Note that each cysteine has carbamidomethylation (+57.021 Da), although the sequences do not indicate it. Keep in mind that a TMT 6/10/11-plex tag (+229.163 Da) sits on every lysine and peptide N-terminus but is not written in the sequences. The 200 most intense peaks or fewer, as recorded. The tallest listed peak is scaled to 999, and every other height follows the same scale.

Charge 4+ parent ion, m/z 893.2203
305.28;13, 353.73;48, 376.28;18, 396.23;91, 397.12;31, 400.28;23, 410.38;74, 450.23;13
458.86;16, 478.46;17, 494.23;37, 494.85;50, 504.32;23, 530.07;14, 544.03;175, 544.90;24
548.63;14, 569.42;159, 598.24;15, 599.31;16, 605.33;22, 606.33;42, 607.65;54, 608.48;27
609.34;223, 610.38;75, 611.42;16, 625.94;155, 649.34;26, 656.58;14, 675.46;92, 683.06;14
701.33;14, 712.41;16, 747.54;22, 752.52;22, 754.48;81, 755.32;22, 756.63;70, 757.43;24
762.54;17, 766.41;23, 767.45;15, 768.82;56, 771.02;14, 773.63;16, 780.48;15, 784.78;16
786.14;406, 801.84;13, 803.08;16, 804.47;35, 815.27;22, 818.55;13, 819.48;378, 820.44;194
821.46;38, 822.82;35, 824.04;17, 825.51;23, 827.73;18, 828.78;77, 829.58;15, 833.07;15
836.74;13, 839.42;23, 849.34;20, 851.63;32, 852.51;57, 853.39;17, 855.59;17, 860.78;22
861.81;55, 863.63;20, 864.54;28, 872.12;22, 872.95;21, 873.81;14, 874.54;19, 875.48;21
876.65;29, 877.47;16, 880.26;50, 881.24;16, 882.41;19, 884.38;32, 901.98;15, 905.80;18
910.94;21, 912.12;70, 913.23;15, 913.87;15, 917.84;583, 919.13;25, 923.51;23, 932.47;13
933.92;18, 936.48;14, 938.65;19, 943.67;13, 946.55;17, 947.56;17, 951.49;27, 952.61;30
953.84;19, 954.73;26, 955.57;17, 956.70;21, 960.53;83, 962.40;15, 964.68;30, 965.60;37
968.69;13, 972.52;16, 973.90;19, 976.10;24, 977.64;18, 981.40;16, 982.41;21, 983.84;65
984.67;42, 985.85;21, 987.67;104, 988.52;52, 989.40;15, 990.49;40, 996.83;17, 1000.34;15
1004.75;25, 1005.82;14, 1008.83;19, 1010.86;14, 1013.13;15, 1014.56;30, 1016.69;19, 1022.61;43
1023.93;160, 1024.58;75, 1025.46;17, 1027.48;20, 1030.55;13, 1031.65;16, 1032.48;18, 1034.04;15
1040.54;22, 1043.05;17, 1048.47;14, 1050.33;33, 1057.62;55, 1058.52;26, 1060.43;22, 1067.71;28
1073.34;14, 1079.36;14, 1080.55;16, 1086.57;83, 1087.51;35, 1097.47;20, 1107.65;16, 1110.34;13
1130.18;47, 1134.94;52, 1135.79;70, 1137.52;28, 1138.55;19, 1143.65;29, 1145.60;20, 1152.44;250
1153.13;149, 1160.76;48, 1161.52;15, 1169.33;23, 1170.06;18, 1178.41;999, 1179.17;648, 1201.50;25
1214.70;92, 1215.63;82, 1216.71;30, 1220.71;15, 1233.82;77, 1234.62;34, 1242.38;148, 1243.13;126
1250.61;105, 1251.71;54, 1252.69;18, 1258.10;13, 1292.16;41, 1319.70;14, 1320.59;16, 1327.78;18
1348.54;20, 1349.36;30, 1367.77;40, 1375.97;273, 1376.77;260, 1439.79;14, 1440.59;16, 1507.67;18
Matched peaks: y8 at 1143.65 | y16(2+) at 1057.62 | y19(2+) at 1178.41 | y19(3+) at 786.14 | y20(2+) at 1242.38 | y23(2+) at 1375.97 | y23(3+) at 917.84 | b4 at 609.34 | b6 at 819.48 | b8 at 987.67 | b9(2+) at 544.03 | b10 at 1214.70 | b6 M+1 at 820.44 | b8 M+1 at 988.52 | b10 M+1 at 1215.63
Rank 1: GPPQPLPAVQPSGPINMEETRPEGSYFSK with an M+1 precursor (confidence 0.80)

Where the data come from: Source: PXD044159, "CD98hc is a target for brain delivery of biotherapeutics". In terms of species, the sample is from Homo sapiens. Digestion was done with trypsin. Fragmentation: CID; instrument: Orbitrap Fusion. Fragment tolerance: 0.5 m/z.